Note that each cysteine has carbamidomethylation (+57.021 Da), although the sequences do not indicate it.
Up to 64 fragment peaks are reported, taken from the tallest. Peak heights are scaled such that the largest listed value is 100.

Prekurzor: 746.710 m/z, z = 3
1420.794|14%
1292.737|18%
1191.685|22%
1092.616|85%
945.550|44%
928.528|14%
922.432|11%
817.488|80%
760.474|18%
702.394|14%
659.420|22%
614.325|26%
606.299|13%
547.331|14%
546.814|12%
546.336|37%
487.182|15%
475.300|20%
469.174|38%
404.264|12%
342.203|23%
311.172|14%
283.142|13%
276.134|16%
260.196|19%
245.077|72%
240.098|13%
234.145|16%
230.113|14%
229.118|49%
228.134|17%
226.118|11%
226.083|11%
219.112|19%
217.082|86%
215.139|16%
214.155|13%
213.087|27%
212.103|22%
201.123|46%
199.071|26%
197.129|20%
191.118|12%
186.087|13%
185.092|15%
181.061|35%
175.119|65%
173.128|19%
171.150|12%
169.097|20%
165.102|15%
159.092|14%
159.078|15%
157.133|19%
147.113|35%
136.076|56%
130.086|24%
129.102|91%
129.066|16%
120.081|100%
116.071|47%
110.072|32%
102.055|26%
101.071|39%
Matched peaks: 175.119 [y1 +R], 404.264 [y3 +TK], 475.300 [y4 +A], 546.336 [y5 +A], 659.420 [y6 +L], 760.474 [y7 +T], 817.488 [y8 +G], 945.550 [y9 +Q], 1092.616 [y10 +F], 546.814 [y10^2], 1191.685 [y11 +V], 1292.737 [y12 +T], 1420.794 [y13 +Q], 245.077 [b2 +DE], 928.528 [y9-NH3], 702.394 [y13-NH3^2], 217.082 [a2], 159.078 [int(TG)], 173.128 [int(TV-CO)], 186.087 [int(QG)], 197.129 [int(TL-H2O)], 201.123 [int(TV)], 212.103 [int(QT-H2O)], 215.139 [int(TL)], 228.134 [int(VQ)], 230.113 [int(QT)], 276.134 [int(FQ)], 101.071 [Imm-Q], 102.055 [Imm-E], 120.081 [Imm-F]
Suggested sequence: DETGNNSVQTVFQGTLAATKR isolated at M+1
Conf.: high, 85%
Not ruled out: -
PTMs: none
Monoisotopic mass: 2236.1084 Da
Matched intensity: 55%
Cleavages seen: 13 of 20
Source protein: E3 ubiquitin-protein ligase RNF213 (RNF213, Q63HN8)
Location: 892-912
Protein's organism: Homo sapiens
Order taken from the database: D1-E2, T3-V8, T19-K20

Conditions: Biological source: Homo sapiens. Sample conditions: material: peripheral blood mononuclear cells; treatment: inflammatory stimulation; extract: nuclear proteins; method: Q Exactive LC-MS/MS. Digestion: trypsin. Ion dissociation was performed by HCD.